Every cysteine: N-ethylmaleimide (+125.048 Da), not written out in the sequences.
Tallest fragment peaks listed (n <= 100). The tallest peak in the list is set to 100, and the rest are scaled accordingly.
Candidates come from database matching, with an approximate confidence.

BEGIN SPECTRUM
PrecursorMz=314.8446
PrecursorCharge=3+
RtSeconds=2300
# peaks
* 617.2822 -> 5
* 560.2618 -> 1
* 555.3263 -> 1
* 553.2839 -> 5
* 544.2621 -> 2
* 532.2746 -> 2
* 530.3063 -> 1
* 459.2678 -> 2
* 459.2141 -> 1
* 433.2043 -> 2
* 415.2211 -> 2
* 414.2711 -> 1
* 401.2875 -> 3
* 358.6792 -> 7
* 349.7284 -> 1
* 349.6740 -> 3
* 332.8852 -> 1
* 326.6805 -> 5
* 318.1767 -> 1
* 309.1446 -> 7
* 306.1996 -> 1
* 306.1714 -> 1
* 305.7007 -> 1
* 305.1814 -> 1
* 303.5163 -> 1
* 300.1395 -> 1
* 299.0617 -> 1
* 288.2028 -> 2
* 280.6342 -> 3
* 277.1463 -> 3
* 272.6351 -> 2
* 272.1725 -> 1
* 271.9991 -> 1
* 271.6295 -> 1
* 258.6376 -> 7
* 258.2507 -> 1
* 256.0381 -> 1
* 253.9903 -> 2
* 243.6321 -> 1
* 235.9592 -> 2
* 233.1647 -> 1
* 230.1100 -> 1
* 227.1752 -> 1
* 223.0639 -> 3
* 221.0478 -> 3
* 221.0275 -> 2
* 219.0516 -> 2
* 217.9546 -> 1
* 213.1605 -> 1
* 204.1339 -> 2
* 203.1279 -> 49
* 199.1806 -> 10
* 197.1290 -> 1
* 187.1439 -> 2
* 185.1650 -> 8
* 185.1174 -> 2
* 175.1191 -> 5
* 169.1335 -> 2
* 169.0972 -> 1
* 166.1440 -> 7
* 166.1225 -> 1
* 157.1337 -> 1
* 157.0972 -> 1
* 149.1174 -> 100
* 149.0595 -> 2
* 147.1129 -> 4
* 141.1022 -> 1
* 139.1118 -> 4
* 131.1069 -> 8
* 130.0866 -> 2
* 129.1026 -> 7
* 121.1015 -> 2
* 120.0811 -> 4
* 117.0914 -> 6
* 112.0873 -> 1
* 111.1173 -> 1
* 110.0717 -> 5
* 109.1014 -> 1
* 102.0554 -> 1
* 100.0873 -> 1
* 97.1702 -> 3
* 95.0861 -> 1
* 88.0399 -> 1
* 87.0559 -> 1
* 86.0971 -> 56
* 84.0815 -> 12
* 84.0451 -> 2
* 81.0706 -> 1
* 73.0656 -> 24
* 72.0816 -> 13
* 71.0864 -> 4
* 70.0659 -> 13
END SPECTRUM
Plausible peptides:
#1 LLVGTHM(+15.99)R - 99%
Calculated mass: 941.5117 Da | Intensity explained: 28% | Cleavages seen: 6 of 7 | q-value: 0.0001 | Protein: Ubiquitin carboxyl-terminal hydrolase 47 (Usp47, Q24574) | Protein positions: 1220-1227 | Protein's organism: Drosophila melanogaster | Measured neutral mass: 941.512 Da
Fragment assignments:
72.0816,immonium V
86.0971,immonium L/I
110.0717,immonium H
112.0873,immonium R-NH3
175.1191,y1+
199.1806,a2+
227.1752,b2+
230.1100,y3++
271.6295,y4-H2O++
277.1463,y5-CH4SO++
280.6342,y4++
300.1395,y5-H2O++
309.1446,y5++
326.6805,y6-CH4SO++
349.6740,y6-H2O++
358.6792,y6++
415.2211,y7++
459.2141,y3+
553.2839,y5-CH4SO+
560.2618,y4+
617.2822,y5+

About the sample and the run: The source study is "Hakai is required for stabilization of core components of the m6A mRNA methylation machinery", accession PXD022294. This one is from Drosophila melanogaster. Conditions of this sample: strain: S2R+; material: cells; genotype: control knockdown (lacZ dsRNA). Proteolysis was carried out with trypsin. MS2 spectra: HCD, acquired on Q Exactive Plus.